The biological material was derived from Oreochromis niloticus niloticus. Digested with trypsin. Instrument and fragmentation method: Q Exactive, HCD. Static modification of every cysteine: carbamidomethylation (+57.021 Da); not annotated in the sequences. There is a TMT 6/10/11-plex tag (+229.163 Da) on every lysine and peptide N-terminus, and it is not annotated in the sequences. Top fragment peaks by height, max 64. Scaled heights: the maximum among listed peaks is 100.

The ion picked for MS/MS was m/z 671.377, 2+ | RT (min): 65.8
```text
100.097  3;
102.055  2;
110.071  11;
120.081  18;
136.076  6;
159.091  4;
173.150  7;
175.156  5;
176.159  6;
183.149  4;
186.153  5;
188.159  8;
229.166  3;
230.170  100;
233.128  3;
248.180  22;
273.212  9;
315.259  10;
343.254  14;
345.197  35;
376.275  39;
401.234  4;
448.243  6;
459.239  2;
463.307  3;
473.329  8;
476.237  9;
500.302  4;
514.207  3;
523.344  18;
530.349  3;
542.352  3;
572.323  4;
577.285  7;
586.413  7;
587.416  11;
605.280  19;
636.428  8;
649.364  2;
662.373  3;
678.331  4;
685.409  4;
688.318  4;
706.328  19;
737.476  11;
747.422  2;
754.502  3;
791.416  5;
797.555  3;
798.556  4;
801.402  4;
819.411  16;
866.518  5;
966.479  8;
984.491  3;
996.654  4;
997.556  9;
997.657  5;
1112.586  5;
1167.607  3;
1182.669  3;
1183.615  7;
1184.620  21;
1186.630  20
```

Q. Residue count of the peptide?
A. The peptide is 7 residues long.

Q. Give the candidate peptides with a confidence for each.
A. DMETLFK
Chance of being right: 99%
Close rivals: n/a

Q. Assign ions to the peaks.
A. 376.275 y1 | 523.344 y2 | 636.428 y3 | 737.476 y4 | 866.518 y5 | 997.556 y6 | 345.197 b1 | 476.237 b2 | 605.280 b3 | 706.328 b4 | 819.411 b5 | 966.479 b6 | 688.318 b4-H2O | 801.402 b5-H2O | 448.243 a2 | 577.285 a3 | 678.331 a4 | 791.416 a5 | 662.373 prec-H2O²⁺ | 102.055 E immonium | 120.081 F immonium | 230.170 whole tag